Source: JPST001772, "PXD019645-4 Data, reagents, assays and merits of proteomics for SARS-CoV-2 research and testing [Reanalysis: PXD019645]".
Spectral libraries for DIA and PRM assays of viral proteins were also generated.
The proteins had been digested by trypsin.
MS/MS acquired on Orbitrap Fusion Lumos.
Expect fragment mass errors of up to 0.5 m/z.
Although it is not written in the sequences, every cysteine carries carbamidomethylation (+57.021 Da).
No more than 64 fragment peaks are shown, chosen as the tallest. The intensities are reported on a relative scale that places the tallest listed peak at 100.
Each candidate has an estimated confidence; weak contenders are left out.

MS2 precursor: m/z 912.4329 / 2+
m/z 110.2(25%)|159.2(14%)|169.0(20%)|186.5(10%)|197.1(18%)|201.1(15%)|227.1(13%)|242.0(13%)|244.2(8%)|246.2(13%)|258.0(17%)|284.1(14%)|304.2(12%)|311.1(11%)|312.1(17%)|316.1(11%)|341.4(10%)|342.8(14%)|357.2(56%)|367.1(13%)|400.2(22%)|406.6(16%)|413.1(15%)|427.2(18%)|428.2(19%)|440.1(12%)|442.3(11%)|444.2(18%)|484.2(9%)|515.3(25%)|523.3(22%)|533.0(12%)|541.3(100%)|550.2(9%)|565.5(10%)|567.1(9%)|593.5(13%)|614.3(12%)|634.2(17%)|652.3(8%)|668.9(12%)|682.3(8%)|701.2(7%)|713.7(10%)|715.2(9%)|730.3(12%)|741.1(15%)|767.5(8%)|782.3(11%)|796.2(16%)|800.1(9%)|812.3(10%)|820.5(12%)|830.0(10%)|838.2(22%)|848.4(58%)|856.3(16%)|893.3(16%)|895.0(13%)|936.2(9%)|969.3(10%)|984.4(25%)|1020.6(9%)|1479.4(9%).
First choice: VPMQTGILPGCEPCHK
Match probability: 99%
PTMs: only the fixed ones
Formula: C77H126N22O23S3
Monoisotopic mass: 1822.8528 Da
Ions assigned: y2 (284.1), y3 (444.2), y4 (541.3), y8 (984.4), b2 (197.1), b6 (614.3), y3-17 (427.2), y4-18 (523.3), y5-18 (652.3), a2 (169.0), a4 (428.2), imm. H (110.2)